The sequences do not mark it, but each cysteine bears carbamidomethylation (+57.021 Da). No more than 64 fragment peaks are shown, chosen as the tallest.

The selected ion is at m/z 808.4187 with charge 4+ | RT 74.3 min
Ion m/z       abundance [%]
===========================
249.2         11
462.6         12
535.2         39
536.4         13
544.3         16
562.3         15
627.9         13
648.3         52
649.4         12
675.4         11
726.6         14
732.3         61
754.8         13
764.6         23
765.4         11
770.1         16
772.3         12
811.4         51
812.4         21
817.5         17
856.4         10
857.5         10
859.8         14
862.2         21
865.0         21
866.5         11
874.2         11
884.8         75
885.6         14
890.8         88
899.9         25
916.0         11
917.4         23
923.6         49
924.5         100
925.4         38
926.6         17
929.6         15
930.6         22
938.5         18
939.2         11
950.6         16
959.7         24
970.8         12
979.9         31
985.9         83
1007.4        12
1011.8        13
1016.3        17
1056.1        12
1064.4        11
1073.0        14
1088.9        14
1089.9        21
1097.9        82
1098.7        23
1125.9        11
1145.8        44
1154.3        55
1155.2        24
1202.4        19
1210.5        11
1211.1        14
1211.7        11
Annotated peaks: 535.2 y4, 648.3 y5, 811.4 y6, 924.5 y7, 916.0 y15++, 890.8 y23+++, 923.6 y24+++, 985.9 y26+++, 562.3 b5, 865.0 b16++, 938.5 b17++, 1097.9 b20++, 1154.3 b21++, 1211.1 b22++, 544.3 b5-H2O, 929.6 b17-H2O++, 249.2 a2, 536.4 y4 M+1, 649.4 y5 M+1, 812.4 y6 M+1, 925.4 y7 M+1
Candidate sequences:
#1 YISVVPSSFIGHLQSLM[+15.9949]FNGLLYIDLCK - confident, 99%
Mods: oxidation on M17
Monoisotopic mass: 3229.6556 Da
Precursor error: -3.1 ppm
Intensity explained: 50%
Observed mass: 3229.646 Da
Order taken from the database: Y1-I2, S3-V4, P6-L13, Q14-L16, F18-G20, D25-K28

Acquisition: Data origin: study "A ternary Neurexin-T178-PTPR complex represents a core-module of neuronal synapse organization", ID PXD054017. The study's record names Mus musculus and Rattus norvegicus. The sample: material: brain membrane fraction; treatment: affinity purification with anti-NRX3; method: Orbitrap Elite, CID top10. Proteins were proteolysed with trypsin. Fragmentation was carried out by CID. Fragment m/z values are accurate only to about 0.5.